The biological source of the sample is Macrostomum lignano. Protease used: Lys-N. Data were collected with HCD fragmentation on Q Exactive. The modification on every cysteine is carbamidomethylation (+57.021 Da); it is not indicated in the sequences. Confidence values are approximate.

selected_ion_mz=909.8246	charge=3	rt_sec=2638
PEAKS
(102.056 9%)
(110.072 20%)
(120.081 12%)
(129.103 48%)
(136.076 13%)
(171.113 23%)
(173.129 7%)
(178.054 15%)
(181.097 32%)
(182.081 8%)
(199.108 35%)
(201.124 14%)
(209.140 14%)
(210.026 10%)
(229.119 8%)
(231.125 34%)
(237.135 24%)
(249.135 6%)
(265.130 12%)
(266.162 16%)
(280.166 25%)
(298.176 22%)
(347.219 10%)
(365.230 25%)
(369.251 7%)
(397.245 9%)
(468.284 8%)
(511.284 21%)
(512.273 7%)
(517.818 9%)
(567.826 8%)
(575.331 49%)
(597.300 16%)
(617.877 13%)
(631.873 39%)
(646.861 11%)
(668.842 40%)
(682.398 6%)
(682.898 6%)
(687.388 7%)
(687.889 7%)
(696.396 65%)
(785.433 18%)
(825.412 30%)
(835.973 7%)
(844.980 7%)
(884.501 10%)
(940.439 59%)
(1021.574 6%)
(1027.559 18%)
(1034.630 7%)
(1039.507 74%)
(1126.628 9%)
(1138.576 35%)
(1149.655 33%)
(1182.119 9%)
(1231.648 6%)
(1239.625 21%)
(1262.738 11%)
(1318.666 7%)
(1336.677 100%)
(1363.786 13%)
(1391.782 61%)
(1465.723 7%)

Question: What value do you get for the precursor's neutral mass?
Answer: From (m/z − 1.00728) × 3 we get 2726.452 Da.

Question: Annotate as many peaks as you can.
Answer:
182.081 y1
597.300 y5
825.412 y7
940.439 y8
1039.507 y9
1138.576 y10
1239.625 y11
1336.677 y12
668.842 y12++
1465.723 y13
1182.119 y21++
1231.648 y22++
266.162 b2
365.230 b3
468.284 b8++
1034.630 b9
517.818 b9++
1149.655 b10
575.331 b10++
1262.738 b11
631.873 b11++
1391.782 b12
696.396 b12++
844.980 b15++
1318.666 y12-H2O
249.135 b2-NH3
347.219 b3-H2O
687.388 b12-H2O++
687.889 b12-NH3++
835.973 b15-H2O++
1363.786 a12
171.113 int AV
173.129 int TV-CO
181.097 int PT-H2O
199.108 int PT
201.124 int TV
209.140 int HV-CO
229.119 int DL
237.135 int HV
280.166 int PTV-H2O
298.176 int PTV
397.245 int PTVV
512.273 int PTVVD
102.056 imm(E)
110.072 imm(H)
120.081 imm(F)
136.076 imm(Y)

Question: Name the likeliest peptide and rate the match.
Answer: KHVPRAVFVDLEPTVVDEVRTGTY
Confidence in the match: 99%
Next best: n/a